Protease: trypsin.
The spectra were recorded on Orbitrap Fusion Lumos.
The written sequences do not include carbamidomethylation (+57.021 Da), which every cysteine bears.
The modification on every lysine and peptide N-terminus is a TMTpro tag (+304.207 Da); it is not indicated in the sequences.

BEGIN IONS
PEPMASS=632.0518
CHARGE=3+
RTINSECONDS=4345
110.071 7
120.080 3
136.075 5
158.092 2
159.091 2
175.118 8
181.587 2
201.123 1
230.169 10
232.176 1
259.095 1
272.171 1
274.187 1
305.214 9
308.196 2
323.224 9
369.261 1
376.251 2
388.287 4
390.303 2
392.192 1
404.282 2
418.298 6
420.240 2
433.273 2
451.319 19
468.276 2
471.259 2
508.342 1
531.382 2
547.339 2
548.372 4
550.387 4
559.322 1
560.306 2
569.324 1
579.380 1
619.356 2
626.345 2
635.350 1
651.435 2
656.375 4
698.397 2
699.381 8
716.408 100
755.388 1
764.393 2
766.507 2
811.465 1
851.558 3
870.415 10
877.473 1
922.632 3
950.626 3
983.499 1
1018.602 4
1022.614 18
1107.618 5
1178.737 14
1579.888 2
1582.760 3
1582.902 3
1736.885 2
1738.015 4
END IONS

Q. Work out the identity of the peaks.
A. 175.118 is y1; 619.356 is y5; 716.408 is y6; 369.261 is b1 2+; 851.558 is b2; 950.626 is b3; 1178.737 is b5; 158.092 is y1-NH3; 392.192 is y3-NH3; 699.381 is y6-NH3; 922.632 is a3; 308.196 is int. PPI; 471.259 is int. PPIY; 136.075 is immonium Y; 305.214 is whole tag

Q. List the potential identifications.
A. KNVIDPPIYAR
Reliability: 99%
Competing matches: n/a

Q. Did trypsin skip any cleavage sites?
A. It contains 1, located after K1.

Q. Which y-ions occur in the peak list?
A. y1, y5 and y6.

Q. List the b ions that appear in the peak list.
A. b1, b2, b3 and b5.

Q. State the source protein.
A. EGF-like repeat and discoidin I-like domain-containing protein 3 (Edil3, O35474), residues 444 to 454.